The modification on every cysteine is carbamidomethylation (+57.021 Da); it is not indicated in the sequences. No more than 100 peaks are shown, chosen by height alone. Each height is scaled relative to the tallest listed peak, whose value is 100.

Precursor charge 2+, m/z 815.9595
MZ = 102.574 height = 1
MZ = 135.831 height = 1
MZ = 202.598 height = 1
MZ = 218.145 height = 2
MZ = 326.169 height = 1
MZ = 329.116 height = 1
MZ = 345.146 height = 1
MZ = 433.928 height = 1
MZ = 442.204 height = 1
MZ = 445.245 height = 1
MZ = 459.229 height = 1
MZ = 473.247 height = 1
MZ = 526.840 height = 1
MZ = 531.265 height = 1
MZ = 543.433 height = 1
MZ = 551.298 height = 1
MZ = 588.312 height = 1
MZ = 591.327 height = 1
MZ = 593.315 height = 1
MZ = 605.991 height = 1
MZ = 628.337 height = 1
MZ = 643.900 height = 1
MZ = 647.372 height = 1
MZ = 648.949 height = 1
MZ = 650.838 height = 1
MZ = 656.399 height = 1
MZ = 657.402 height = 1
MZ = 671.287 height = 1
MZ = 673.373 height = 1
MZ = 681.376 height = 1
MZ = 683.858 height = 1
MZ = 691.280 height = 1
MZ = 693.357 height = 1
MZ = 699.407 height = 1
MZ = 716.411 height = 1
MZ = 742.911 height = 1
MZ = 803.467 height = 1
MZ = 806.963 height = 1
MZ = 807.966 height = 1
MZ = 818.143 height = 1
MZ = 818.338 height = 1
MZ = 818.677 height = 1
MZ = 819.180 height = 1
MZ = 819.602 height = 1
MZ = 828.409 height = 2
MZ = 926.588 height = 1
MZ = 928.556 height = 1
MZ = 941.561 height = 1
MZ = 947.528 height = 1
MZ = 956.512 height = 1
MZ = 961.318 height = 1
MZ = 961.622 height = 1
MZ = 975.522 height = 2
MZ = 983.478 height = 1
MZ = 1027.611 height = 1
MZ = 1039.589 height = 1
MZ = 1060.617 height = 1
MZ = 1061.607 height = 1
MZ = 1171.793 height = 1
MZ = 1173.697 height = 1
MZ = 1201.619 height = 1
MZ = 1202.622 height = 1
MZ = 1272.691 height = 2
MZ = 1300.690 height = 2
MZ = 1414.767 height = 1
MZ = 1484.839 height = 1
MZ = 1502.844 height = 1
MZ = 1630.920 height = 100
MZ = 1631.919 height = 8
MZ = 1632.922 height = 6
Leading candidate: TNELLTRFPEVLAK (high)
PTMs: none
Elemental formula: C74H123N19O22
Theoretical neutral mass: 1629.9090 Da
Precursor mass error: -2.8 ppm
Intensity explained: 82%
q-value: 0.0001
Measured neutral mass: 1629.904 Da
Residues whose order the peaks leave open: T1-E3, T6-R7, P9-E10, L12-A13
Explained peaks:
345.146	b3
643.900	y11++
650.838	b11++
656.399	y6
657.402	y6 M+1
699.407	y12-H2O++
742.911	b13++
803.467	y7
806.963	prec-H2O++
941.561	y8-H2O
947.528	a8
975.522	b8
1060.617	y9
1173.697	y10
1201.619	b10
1202.622	b10 M+1
1272.691	a11
1300.690	b11
1484.839	b13
1630.920	prec
1631.919	prec M+1
1632.922	prec M+2

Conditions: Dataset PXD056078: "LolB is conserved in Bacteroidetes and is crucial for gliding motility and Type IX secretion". Sample origin: Flavobacterium johnsoniae. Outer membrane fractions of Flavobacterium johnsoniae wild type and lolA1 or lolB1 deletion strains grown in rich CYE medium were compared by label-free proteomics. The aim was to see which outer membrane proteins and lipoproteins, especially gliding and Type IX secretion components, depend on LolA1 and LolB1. The proteins underwent trypsin digestion. Acquired on timsTOF Pro.